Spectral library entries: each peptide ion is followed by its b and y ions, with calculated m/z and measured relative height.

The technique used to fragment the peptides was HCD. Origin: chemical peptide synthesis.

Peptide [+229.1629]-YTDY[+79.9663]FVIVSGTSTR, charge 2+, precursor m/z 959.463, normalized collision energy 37
175.12	529	y1
276.17	160	y2
363.20	170	y3
393.23	699	b1
464.25	80	y4
494.28	260	b2
521.27	220	y5
608.30	420	y6
609.31	999	b3
707.37	370	y7
820.45	220	y8
852.34	220	b4
999.41	330	b5
1066.59	140	y10
1098.47	350	b6
1211.56	190	b7
1309.62	180	y11
1310.63	220	b8
1424.65	50	y12
1525.69	70	y13

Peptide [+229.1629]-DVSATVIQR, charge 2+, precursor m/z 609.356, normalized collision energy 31
175.12	579	y1
303.18	80	y2
345.20	509	b1
416.26	180	y3
444.27	200	b2
515.33	50	y4
531.30	130	b3
602.33	250	b4
616.38	110	y5
687.41	110	y6
703.38	699	b5
774.45	559	y7
802.45	999	b6
873.52	719	y8
915.53	589	b7
1043.59	290	b8

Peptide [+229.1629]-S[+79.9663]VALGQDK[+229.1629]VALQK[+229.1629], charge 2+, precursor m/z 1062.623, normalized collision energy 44
376.28	999	y1
397.17	370	b1
504.33	619	y2
567.27	150	b3
572.89	210	y6++
617.42	470	y3
688.46	559	y4
787.52	260	y5

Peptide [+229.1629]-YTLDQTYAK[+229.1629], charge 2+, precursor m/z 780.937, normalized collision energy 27
376.28	458	y1
393.23	583	b1
447.31	333	y2
494.28	291	b2
607.37	250	b3
610.38	250	y3
711.42	208	y4
722.39	999	b4
839.48	708	y5
850.45	125	b5
951.50	125	b6
954.51	166	y6
1067.59	125	y7
1114.56	83	b7
1168.64	208	y8
1185.60	83	b8

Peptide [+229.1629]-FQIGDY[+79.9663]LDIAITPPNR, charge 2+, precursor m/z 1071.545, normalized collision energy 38
175.12	210	y1
289.16	20	y2
377.24	559	b1
386.21	70	y3
483.27	999	y4
505.30	889	b2
584.32	270	y5
618.38	280	b3
675.40	90	b4
697.40	100	y6
768.44	180	y7
790.43	400	b5
881.52	519	y8
996.55	80	y9
1033.46	90	b6
1109.63	50	y10
1146.54	40	b7
1261.57	280	b8
1352.66	90	y11
1374.65	80	b9
1445.69	110	b10
1524.71	110	y13
1558.78	50	b11
1637.79	20	y14

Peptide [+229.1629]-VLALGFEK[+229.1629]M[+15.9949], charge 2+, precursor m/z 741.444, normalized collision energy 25
329.24	999	b1
442.32	639	b2
513.36	889	b3
523.31	280	y2
626.44	909	b4
652.35	140	y3
658.92	859	b8++
683.47	240	b5
799.42	180	y4
830.53	140	b6
856.44	509	y5
959.58	240	b7
969.53	330	y6
1040.56	270	y7
1153.65	340	y8

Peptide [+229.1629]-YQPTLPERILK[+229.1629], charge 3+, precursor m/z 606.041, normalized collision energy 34
376.28	333	y1
379.78	666	y4++
393.23	333	b1
489.36	333	y2
521.29	666	b2
602.44	333	y3
607.84	333	b8++
648.42	999	y9++
712.45	333	y10++
832.48	333	b5

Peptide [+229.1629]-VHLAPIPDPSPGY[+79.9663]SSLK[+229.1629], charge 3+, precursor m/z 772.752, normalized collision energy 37
233.65	20	b2++
290.19	80	b3++
325.71	190	b4++
329.24	120	b1
374.24	60	b5++
376.28	270	y1
430.78	50	b6++
466.30	370	b2
482.24	20	y6++
489.36	100	y2
530.77	999	y7++
536.82	30	b8++
574.28	70	y8++
576.39	140	y3
579.38	330	b3
622.81	120	y9++
650.42	649	b4
663.42	220	y4
728.85	40	y11++
747.47	100	b5
860.56	250	b6
906.45	70	y5
963.47	130	y6
1060.53	210	y7
1072.64	80	b8
1147.56	30	y8
1244.61	60	y9
1256.72	20	b10
1456.69	10	y11

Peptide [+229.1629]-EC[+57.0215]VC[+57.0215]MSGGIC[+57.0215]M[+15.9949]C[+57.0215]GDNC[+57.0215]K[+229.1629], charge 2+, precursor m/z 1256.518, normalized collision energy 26
359.21	150	b1
376.28	180	y1
519.24	150	b2
536.31	150	y2
618.31	260	b3
650.35	999	y3
765.38	70	y4
778.34	250	b4
822.40	140	y5
909.38	290	b5
982.43	200	y6
996.42	380	b6
1053.44	170	b7
1077.42	100	y16++
1110.46	160	b8
1129.46	100	y7
1223.54	470	b9
1289.49	380	y8
1383.57	170	b10
1402.58	90	y9
1459.60	160	y10
1516.62	250	y11
1530.61	100	b11
1603.65	220	y12
1734.69	100	y13
1862.69	410	b14
1894.72	90	y14